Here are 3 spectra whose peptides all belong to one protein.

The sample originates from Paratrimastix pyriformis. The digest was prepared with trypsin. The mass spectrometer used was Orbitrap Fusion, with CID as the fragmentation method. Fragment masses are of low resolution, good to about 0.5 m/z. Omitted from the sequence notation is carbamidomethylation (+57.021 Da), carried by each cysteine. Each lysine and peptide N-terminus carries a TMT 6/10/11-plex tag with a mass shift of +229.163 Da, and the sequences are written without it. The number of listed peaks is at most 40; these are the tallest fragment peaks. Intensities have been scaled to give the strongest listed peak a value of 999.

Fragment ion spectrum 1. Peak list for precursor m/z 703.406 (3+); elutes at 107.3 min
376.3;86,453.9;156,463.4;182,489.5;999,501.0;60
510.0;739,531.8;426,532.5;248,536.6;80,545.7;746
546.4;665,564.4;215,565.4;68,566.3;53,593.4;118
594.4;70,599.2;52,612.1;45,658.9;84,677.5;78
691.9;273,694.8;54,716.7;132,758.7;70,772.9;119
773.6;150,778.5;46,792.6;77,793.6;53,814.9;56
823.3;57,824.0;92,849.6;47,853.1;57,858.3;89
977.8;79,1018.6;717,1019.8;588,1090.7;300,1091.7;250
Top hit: LLHPTDAIPEDLTSK, high, 99%
Explained peaks: y1 (376.3) | b6++ (453.9) | y2 (463.4) | b7++ (489.5) | y7++ (510.0) | b8++ (545.7) | y3 (564.4) | b3 (593.4) | b10++ (658.9) | y4 (677.5) | b11++ (716.7) | y12++ (758.7) | b12++ (772.9) | y5 (792.6) | y7 (1018.6) | y7 13C (1019.8) | b8 (1090.7) | b8 13C (1091.7)

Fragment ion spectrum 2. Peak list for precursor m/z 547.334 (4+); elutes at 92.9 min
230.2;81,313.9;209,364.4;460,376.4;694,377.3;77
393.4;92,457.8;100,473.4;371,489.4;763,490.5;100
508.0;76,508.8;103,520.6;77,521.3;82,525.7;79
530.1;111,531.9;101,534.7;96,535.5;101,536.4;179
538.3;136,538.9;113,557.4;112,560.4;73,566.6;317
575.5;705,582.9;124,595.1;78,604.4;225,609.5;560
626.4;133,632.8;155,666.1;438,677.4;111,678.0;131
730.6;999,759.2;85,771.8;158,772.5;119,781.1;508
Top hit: KVVETAMLETHLK, high, 99%
Explained peaks: y3++ (313.9) | y4++ (364.4) | y1 (376.4) | y1 13C (377.3) | b3++ (393.4) | b4++ (457.8) | y2 (489.4) | y2 13C (490.5) | b11+++ (566.6) | b7++ (609.5) | y3 (626.4) | b8++ (666.1) | b9++ (730.6) | b10++ (781.1)

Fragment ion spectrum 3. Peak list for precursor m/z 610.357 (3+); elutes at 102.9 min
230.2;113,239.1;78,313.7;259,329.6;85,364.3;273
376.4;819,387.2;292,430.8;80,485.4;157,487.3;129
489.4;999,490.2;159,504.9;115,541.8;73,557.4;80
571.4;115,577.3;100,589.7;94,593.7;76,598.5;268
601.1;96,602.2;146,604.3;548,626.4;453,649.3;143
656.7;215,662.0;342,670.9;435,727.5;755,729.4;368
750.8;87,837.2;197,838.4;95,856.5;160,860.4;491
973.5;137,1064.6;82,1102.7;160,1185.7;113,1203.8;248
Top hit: VVETAMLETHLK, high, 99%
Explained peaks: y3++ (313.7) | y4++ (364.3) | y1 (376.4) | b6++ (430.8) | y6++ (485.4) | b7++ (487.3) | y2 (489.4) | y2 13C (490.2) | y7-H2O++ (541.8) | b3 (557.4) | y8-H2O++ (577.3) | b9++ (602.2) | precursor-H2O+++ (604.3) | y3 (626.4) | b10-H2O++ (662.0) | b10++ (670.9) | y4 or b11++ (727.5) | b5 (729.4) | y11++ (750.8) | y5 (856.5) | b6 (860.4) | b7 (973.5) | b8 (1102.7)

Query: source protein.
Eukaryotic translation initiation factor 3 subunit E (PAPYR_4895, A0ABQ8UM88).

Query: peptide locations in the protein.
LLHPTDAIPEDLTSK (60-74), KVVETAMLETHLK (753-765), VVETAMLETHLK (754-765).

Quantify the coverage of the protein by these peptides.
Covered residues: 28/1235 (2%).